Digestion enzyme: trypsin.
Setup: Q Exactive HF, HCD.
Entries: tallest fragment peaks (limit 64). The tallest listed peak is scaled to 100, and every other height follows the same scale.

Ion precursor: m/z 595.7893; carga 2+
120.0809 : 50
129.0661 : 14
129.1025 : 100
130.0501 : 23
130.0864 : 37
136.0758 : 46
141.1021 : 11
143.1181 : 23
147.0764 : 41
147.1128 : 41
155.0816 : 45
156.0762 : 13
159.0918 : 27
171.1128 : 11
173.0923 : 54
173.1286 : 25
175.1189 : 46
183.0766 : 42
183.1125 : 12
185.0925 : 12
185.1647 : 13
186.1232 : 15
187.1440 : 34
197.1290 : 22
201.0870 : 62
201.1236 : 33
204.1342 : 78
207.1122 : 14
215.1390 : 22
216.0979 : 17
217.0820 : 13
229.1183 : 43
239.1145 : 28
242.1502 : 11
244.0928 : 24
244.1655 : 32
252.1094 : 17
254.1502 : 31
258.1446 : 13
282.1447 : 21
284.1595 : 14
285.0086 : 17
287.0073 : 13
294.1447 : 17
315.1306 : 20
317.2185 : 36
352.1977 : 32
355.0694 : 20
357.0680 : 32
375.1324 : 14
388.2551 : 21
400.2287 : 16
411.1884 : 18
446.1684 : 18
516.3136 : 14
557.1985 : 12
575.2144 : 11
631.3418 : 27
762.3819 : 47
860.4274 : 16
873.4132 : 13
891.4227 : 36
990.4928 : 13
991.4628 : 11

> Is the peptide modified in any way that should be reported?
No, nothing to report.

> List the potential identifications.
EAVEMDQAIGK
Est. probability: 99%
Not ruled out: none

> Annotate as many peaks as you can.
129.1025 -> y1-H2O; 130.0864 -> y1-NH3; 147.1128 -> y1; 173.0923 -> a2; 183.0766 -> b2-H2O; 186.1232 -> y2-H2O; 201.0870 -> b2; 204.1342 -> y2; 242.1502 -> internal-AIG; 282.1447 -> b3-H2O; 315.1306 -> internal-DQA; 317.2185 -> y3; 375.1324 -> internal-MDQ; 388.2551 -> y4; 411.1884 -> b4-H2O; 446.1684 -> internal-MDQA; 516.3136 -> y5; 631.3418 -> y6; 762.3819 -> y7; 873.4132 -> y8-H2O; 891.4227 -> y8; 990.4928 -> y9

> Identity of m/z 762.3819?
m/z 762.3819 is identified as y7, representing the last 7 residues (MDQAIGK), charge 1+.

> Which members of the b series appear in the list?
b2.

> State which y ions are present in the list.
y1, y2, y3, y4, y5, y6, y7, y8 and y9.